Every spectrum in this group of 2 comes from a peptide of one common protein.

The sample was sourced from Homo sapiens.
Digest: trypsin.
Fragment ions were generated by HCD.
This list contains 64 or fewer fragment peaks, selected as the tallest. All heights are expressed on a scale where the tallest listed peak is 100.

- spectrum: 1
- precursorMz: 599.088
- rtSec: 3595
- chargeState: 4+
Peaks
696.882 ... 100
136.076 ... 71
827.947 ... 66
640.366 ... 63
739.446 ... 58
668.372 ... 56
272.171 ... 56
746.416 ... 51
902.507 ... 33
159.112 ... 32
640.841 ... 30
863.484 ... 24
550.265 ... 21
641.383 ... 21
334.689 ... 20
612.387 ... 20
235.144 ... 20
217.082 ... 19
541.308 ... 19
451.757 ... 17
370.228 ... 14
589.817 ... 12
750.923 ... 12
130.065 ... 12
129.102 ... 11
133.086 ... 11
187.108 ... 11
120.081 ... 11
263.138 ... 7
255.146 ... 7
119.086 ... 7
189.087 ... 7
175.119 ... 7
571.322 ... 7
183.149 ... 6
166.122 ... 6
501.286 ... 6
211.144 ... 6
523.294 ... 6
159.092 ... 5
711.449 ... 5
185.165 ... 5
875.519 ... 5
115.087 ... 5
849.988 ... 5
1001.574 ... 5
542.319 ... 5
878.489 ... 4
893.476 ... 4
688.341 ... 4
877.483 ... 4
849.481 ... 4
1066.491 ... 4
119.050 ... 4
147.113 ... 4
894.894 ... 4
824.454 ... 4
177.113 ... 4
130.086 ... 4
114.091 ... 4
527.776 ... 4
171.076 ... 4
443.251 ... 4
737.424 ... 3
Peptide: SRPLSVVYVLTREPQPGLEPR [99%]
Fragment matches: 136.076 = immonium Y | 159.112 = internal SV-CO | 175.119 = y1 | 183.149 = internal PL-CO | 187.108 = internal SV | 211.144 = internal PL | 235.144 = internal VY-CO | 255.146 = y2-NH3 | 263.138 = internal VY | 272.171 = y2 | 334.689 = y6++ | 370.228 = b7++ | 451.757 = b8++ | 501.286 = b9++ | 523.294 = b5-H2O | 541.308 = b5 | 571.322 = y5 | 589.817 = y10++ | 668.372 = y6 | 696.882 = y12++ | 711.449 = a7 | 739.446 = b7 | 746.416 = y13++ | 750.923 = b13++ | 827.947 = y14++ | 863.484 = b15++ | 877.483 = y15++ | 893.476 = y8 | 902.507 = b8 | 1001.574 = b9

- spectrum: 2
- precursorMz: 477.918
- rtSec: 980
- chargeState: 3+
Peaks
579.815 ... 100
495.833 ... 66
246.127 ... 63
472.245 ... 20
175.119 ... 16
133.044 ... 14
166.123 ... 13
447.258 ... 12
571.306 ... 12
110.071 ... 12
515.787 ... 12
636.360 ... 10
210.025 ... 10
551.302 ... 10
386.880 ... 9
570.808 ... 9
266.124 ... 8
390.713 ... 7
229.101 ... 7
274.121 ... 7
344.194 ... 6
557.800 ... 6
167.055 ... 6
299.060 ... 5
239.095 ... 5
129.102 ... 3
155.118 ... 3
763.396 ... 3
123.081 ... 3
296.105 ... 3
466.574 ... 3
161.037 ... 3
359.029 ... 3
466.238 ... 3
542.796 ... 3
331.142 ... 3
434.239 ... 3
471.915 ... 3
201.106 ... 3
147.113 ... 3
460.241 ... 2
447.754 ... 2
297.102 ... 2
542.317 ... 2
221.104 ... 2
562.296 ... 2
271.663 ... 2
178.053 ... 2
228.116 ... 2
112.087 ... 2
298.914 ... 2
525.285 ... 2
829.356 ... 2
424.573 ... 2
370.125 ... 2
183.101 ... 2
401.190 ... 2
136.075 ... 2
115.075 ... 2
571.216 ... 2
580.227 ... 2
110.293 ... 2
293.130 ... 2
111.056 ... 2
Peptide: C[Carbamidomethyl]LGAHIHTPNRR [99%]
Fragment matches: 110.071 = immonium H | 112.087 = immonium R-NH3 | 133.044 = a1 | 175.119 = y1 | 246.127 = a2 | 266.124 = internal GAH | 271.663 = y4++ | 274.121 = b2 | 331.142 = b3 | 386.880 = y10+++ | 390.713 = y6++ | 424.573 = y11+++ | 447.258 = y7++ | 471.915 = p-H2O+++ | 472.245 = p-NH3+++ | 515.787 = y8++ | 525.285 = y4-NH3 | 542.317 = y4 | 542.796 = y9-NH3++ | 551.302 = y9++ | 570.808 = y10-H2O++ | 571.306 = y10-NH3++ | 579.815 = y10++ | 636.360 = y11++ | 763.396 = y6-NH3

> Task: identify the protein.
Mitogen-activated protein kinase kinase kinase 6 (MAP3K6, O95382).

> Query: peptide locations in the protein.
SRPLSVVYVLTREPQPGLEPR (42-62), CLGAHIHTPNRR (1042-1053).

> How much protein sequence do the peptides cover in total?
Covered residues: 33/1288 (3%).